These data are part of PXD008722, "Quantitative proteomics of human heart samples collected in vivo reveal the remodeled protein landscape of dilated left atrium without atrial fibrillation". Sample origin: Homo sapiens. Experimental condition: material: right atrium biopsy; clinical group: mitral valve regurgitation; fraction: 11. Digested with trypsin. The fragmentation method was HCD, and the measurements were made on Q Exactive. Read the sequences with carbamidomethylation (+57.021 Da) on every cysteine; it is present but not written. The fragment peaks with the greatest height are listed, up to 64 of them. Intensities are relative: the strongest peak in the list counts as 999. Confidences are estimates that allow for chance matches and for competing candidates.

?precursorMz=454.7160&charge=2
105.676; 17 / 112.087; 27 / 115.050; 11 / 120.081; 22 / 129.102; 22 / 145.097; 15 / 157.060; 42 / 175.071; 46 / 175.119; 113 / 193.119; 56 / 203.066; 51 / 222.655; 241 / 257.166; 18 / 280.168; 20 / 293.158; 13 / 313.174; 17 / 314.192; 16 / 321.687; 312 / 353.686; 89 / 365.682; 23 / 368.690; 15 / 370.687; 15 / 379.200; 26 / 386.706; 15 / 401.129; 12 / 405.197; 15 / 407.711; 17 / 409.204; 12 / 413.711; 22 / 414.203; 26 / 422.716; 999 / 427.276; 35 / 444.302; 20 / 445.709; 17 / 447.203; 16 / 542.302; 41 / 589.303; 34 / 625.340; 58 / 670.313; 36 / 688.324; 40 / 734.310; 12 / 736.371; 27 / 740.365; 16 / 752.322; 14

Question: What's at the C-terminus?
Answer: Arginine, written R.

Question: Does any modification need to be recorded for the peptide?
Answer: Yes, it has oxidation on M3.

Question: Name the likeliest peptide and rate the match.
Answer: SDM(+15.99)DLRR
Estimated probability: 99%

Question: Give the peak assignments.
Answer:
y1: 175.12
y3: 444.30
y4^2: 280.17
y5^2: 353.69
b2: 203.07
b6: 734.31
y2-NH3: 314.19
y3-NH3: 427.28
y4-NH3: 542.30
y5-CH4SO^2: 321.69
b4-CH4SO: 401.13
b6-CH4SO: 670.31
a2: 175.07
precursor-CH4SO^2: 422.72
precursor-H2O^2: 445.71
imm(R-NH3): 112.09

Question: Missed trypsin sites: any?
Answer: n = 1; after R6.

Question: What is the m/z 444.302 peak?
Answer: m/z 444.302 is assigned as y3, that is, the last 3 residues (LRR), charge 1+.

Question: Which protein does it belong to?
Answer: Beta-centractin (ACTR1B, P42025), residues 286 to 292 (not unique: other genes encoding it, 1).